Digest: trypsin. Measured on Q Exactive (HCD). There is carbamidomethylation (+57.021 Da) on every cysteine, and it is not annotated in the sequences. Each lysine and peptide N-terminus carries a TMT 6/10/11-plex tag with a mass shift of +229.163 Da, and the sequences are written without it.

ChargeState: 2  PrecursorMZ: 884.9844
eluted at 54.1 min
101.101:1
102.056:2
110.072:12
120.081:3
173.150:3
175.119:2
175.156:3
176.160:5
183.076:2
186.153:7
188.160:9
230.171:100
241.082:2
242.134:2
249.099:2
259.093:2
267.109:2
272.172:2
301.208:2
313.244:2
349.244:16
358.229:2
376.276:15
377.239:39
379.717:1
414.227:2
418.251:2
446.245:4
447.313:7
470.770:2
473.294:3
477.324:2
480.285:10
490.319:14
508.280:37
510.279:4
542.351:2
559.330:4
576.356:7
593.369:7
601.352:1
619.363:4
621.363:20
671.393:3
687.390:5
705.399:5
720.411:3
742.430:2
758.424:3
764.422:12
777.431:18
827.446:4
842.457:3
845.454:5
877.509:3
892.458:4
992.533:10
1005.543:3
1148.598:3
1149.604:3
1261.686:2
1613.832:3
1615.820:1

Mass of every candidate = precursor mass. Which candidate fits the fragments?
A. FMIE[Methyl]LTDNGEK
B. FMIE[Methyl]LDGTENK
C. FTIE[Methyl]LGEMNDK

Final answer: B, FMIE[Methyl]LDGTENK. Number of matched b and y ions: 10 for A, 15 for B and 2 for C.

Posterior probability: 0.90
Peak assignments:
* 230.171 = intact tag
* 377.239 = b1
* 508.280 = b2
* 621.363 = b3
* 777.431 = y5
* 349.244 = a1
* 376.276 = y1
* 490.319 = y2
* 764.422 = b4
* 480.285 = a2
* 992.533 = b6
* 593.369 = a3
* 892.458 = y6
* 619.363 = y3
* 1005.543 = y7
* 473.294 = y2-NH3
* 1149.604 = y8 iso1
* 877.509 = b5
* 1148.598 = y8
* 120.081 = Imm-F
* 720.411 = y4
* 102.056 = Imm-E
* 1261.686 = y9
* 601.352 = y3-H2O